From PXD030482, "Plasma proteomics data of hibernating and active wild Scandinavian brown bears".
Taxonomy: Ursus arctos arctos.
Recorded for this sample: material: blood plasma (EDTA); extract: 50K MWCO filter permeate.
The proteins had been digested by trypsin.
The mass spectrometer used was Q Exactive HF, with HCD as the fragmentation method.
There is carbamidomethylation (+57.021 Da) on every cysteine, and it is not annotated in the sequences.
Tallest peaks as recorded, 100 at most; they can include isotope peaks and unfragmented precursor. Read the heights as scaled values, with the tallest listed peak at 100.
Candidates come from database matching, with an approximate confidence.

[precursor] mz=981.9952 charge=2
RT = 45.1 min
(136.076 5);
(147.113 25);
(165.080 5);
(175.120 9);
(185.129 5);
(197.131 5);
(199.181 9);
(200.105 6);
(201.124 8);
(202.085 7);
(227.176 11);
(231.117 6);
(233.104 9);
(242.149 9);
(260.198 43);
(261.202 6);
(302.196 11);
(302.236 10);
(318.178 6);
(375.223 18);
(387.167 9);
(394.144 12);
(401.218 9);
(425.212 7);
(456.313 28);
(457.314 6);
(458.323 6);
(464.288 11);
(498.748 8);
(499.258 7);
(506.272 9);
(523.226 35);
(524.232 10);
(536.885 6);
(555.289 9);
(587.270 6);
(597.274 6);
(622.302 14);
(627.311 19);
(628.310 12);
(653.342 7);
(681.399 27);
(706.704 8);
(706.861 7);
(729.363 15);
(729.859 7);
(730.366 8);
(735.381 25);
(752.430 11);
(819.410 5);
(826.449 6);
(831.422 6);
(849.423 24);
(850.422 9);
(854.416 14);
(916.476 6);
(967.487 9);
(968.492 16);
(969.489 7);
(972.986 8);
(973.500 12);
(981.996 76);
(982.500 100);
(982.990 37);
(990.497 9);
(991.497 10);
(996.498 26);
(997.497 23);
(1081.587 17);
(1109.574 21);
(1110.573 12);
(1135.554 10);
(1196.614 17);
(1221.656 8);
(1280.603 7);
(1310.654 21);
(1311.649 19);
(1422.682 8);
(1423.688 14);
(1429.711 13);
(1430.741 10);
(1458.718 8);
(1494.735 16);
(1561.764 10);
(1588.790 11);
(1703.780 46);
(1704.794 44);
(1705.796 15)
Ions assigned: 147.113 -> y(1) | 260.198 -> y(2) | 375.223 -> y(3) | 506.272 -> y(4) | 653.342 -> y(5) | 854.416 -> y(7) | 967.487 -> y(8) | 523.226 -> b(5) | 622.302 -> b(6) | 735.381 -> b(7) | 849.423 -> b(8) | 425.212 -> b(8)^2 | 996.498 -> b(9) | 498.748 -> b(9)^2 | 1109.574 -> b(10) | 555.289 -> b(10)^2 | 1196.614 -> b(11) | 1310.654 -> b(12) | 729.363 -> b(13)^2 | 1588.790 -> b(14) | 1703.780 -> b(15) | 831.422 -> b(8)-H2O | 968.492 -> a(9) | 1081.587 -> a(10) | 972.986 -> precursor-H2O^2 | 981.996 -> precursor^2 | 201.124 -> internal LS | 202.085 -> internal SN | 394.144 -> internal FMD | 261.202 -> y(2)+i | 524.232 -> b(5)+i | 729.859 -> b(13)^2+i | 730.366 -> b(13)^2+2i | 850.422 -> b(8)+i | 969.489 -> a(9)+i | 982.500 -> precursor^2+i | 997.497 -> b(9)+i | 1110.573 -> b(10)+i | 1311.649 -> b(12)+i | 1704.794 -> b(15)+i | 1705.796 -> b(15)+2i
Likeliest peptide: RAGTDVINFLSNFMDLK, carrying a sodium ion in place of a proton (+21.982 Da) at an undetermined site (confidence 90%)